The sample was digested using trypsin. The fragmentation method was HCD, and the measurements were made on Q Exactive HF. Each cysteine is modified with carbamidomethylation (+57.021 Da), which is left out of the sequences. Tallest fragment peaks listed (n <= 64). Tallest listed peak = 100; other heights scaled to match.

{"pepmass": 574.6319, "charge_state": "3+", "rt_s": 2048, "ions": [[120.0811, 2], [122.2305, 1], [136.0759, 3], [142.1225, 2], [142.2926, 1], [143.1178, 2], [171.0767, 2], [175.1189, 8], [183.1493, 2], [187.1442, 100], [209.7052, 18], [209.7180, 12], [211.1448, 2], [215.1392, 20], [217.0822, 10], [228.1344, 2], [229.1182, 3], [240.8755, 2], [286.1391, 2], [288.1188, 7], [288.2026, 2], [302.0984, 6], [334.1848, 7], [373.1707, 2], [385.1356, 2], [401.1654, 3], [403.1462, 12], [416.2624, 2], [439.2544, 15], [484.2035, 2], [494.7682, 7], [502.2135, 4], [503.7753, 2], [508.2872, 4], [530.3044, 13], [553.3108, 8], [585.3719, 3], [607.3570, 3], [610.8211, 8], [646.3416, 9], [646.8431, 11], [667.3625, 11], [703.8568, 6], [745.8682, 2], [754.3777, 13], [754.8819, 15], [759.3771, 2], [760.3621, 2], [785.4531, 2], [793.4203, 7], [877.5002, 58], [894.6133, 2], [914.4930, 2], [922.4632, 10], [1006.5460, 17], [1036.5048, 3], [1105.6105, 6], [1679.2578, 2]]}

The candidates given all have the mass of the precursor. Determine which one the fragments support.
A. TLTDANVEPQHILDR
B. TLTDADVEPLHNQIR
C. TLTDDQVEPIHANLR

B
Tally of matched b and y ions: 6 for A, 17 for B and 6 for C.

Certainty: 99%
Peaks accounted for:
| m/z | ion |
|---|---|
| 175.1189 | y1 |
| 183.1493 | internal PL-CO |
| 187.1442 | a2 |
| 211.1448 | internal PL |
| 215.1392 | b2 |
| 217.0822 | internal TD |
| 229.1182 | internal VE |
| 286.1391 | internal ADV |
| 288.1188 | internal TDA |
| 288.2026 | y2 |
| 302.0984 | internal DAD |
| 334.1848 | y5²⁺ |
| 401.1654 | internal DADV |
| 403.1462 | internal TDAD |
| 416.2624 | y3 |
| 439.2544 | y7²⁺ |
| 494.7682 | y8-H2O²⁺ |
| 503.7753 | y8²⁺ |
| 530.3044 | y4 |
| 553.3108 | y9²⁺ |
| 610.8211 | y10²⁺ |
| 646.3416 | y11²⁺ |
| 646.8431 | y11²⁺+i |
| 667.3625 | y5 |
| 703.8568 | y12²⁺ |
| 745.8682 | y13-NH3²⁺ |
| 754.3777 | y13²⁺ |
| 754.8819 | y13²⁺+i |
| 877.5002 | y7 |
| 1006.5460 | y8 |
| 1105.6105 | y9 |
Looks chimeric with: LNEGEVYLGR, 2+, precursor 575.30. Ions: b2 228.1344, y4 508.2872, y5 607.3570, y7 793.4203, y8 922.4632, y9 1036.5048